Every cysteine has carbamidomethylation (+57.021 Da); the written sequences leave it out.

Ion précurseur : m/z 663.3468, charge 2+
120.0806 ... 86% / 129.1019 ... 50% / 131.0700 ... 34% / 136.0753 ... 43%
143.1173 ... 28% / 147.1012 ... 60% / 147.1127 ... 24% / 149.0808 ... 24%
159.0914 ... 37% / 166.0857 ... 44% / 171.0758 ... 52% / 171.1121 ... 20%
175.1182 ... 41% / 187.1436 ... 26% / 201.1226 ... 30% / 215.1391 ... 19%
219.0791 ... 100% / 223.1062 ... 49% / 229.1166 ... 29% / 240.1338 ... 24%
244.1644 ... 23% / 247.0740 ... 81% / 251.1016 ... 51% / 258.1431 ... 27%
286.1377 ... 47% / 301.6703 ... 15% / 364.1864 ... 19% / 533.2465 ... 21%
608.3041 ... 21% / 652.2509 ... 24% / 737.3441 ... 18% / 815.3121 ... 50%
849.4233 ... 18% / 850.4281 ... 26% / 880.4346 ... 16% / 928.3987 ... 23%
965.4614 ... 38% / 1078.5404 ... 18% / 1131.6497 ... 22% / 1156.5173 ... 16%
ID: SYILAQVCFPK (likely, 65%)
Precursor neutral mass: 1324.679 Da
What each peak is: 120.08 = imm. F, 251.10 = b2, 129.10 = y1-H2O, 223.11 = a2, 136.08 = imm. Y, 147.11 = y1, 244.16 = y2, 364.19 = b3, 849.42 = y7

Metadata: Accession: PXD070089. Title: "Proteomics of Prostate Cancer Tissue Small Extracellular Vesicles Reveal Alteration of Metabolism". Sample from Mus musculus. Conditions of this sample: material: prostate tissue small extracellular vesicles; extract: ultracentrifugation with iodixanol density cushion. Cleaved with trypsin. Acquisition details: instrument Q Exactive HF, fragmentation HCD.